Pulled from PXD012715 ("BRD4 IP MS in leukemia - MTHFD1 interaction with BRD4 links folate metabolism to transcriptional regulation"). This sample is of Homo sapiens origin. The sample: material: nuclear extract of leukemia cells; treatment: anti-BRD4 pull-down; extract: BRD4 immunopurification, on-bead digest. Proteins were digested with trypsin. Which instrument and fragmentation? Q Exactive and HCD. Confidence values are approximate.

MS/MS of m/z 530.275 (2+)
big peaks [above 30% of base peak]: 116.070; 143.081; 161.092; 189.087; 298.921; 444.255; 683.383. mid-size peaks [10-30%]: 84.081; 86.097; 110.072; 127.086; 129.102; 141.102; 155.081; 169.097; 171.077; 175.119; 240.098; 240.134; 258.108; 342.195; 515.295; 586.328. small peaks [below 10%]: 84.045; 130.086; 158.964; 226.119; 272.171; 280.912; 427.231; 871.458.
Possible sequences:
1. STSTPAAPTAR - 99%
Modified residues: none | Formula: C43H74N14O17 | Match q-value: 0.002 | From protein: Ribosomal L1 domain-containing protein 1 (RSL1D1, O76021) | Position in protein: 18-28 | Protein's organism: Homo sapiens | Observed mass: 1058.535 Da | Peptide ends: one end was not made by the enzyme | Order taken from the database: S1-T2, S3-T4, P8-A10
Fragment ions: 175.119 = y1, 444.255 = y4, 515.295 = y5, 586.328 = y6, 683.383 = y7, 342.195 = y7++, 871.458 = y9, 189.087 = b2, 427.231 = y4-NH3, 171.077 = b2-H2O, 258.108 = b3-H2O, 161.092 = a2, 141.102 = internal PA-CO, 143.081 = internal AA, 169.097 = internal PA, 240.134 = internal PAA